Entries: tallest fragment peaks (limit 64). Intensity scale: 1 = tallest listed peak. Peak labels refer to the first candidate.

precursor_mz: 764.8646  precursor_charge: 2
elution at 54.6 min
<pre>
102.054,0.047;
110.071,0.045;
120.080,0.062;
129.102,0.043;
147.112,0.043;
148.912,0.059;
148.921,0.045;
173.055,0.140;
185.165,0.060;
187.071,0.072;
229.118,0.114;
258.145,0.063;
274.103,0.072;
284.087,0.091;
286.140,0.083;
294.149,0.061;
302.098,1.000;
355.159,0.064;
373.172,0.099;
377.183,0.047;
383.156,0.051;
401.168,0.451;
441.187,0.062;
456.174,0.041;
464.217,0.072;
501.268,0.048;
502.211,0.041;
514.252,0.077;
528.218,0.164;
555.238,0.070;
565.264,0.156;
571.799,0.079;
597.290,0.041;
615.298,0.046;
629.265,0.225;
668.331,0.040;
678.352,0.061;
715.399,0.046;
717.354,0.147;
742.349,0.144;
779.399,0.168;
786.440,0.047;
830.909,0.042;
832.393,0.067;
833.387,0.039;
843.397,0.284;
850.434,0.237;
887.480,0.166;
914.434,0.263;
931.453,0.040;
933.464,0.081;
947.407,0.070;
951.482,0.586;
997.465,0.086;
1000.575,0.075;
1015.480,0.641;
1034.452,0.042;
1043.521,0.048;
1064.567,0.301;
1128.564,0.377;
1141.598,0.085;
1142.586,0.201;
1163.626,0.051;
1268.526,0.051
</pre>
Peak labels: 147.112 y1 +K, 294.149 y2 +M(+15.99), 441.187 y3 +M(+15.99), 528.218 y4 +S, 629.265 y5 +T, 742.349 y6 +I, 843.397 y7 +T, 914.434 y8 +A, 1015.480 y9 +T, 1128.564 y10 +I, 173.055 b2 +DG, 302.098 b3 +E, 401.168 b4 +V, 514.252 b5 +I, 615.298 b6 +T, 129.102 y1-H2O, 377.183 y3-CH4SO, 464.217 y4-CH4SO, 565.264 y5-CH4SO, 678.352 y6-CH4SO, 779.399 y7-CH4SO, 850.434 y8-CH4SO, 951.482 y9-CH4SO, 997.465 y9-H2O, 1064.567 y10-CH4SO, 284.087 b3-H2O, 383.156 b4-H2O, 597.290 b6-H2O, 668.331 b7-H2O, 274.103 a3, 373.172 a4, 187.071 int GE, 229.118 int EV, 286.140 int GEV, 102.054 imm(E)
Likeliest peptide: DGEVITATITSM(+15.99)M(+15.99)K, 99%
Molecular formula: C62H109N15O25S2
Calculated monoisotopic mass: 1527.7160 Da
Error: -0.9 ppm
Share of listed intensity explained: 77%
Backbone bonds with an ion: 12 of 13
Organism: Toxoplasma gondii
Neutral mass: 1527.715 Da
Residues whose order the peaks leave open: D1-G2

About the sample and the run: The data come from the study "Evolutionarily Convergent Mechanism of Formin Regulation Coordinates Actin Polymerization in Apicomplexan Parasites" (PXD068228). Source species: Toxoplasma gondii ME49. Experimental condition: strain: ME49; extract: in-gel tryptic digest. Proteolysis: trypsin. Mass spectrometer: Orbitrap Eclipse.